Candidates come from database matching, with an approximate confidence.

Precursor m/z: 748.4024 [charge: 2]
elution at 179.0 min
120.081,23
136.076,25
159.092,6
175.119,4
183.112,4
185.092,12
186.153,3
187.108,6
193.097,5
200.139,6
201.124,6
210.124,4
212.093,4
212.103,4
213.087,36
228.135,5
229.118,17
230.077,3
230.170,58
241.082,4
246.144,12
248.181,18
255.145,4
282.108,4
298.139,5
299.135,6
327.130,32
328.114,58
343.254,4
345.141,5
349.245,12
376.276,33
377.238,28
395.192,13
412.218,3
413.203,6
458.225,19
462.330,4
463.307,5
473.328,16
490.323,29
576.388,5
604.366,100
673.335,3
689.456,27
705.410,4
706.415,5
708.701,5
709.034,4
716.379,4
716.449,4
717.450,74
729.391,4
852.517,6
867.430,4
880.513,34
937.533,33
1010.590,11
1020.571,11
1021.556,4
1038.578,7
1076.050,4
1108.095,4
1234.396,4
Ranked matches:
1. (tmt)-FLNLYGTPDNI [firm]
Elemental formula: C67[13C]4H107N14[15N]O20 | Share of listed intensity explained: 68% | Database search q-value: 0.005 | Specificity: one end was not made by the enzyme | Stretches of unproven order: P8-D9, N10-I11
Peak annotations: b3 (604.366), b4 (717.450), intact tag (230.170), internal PD (213.087), b5 (880.513), b6 (937.533), internal PDN (327.130), b2 (490.323), b1 (377.238), a4 (689.456), imm. Y (136.076), imm. F (120.081), y4 (458.225), y2-17 (229.118), y2 (246.144), internal PD-28 (185.092), a1 (349.245), b7-18 (1020.571), a7 (1010.590), b7 (1038.578), a5 (852.517), y2-18 (228.135), b7-17 (1021.556), a2 (462.330), internal DN (230.077)

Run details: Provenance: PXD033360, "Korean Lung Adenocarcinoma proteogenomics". The sample is from Homo sapiens. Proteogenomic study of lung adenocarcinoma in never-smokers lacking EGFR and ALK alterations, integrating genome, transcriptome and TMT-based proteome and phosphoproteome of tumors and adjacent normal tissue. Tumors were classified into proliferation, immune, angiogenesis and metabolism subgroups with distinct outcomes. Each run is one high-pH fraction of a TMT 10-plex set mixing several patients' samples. The sample: material: lung tissue; clinical group: never-smoker lung adenocarcinoma without EGFR or ALK alteration; extract: tryptic peptides, high-pH reversed-phase fraction, global proteome; fraction: 18. Proteolysis: trypsin. Setup: Q Exactive, HCD.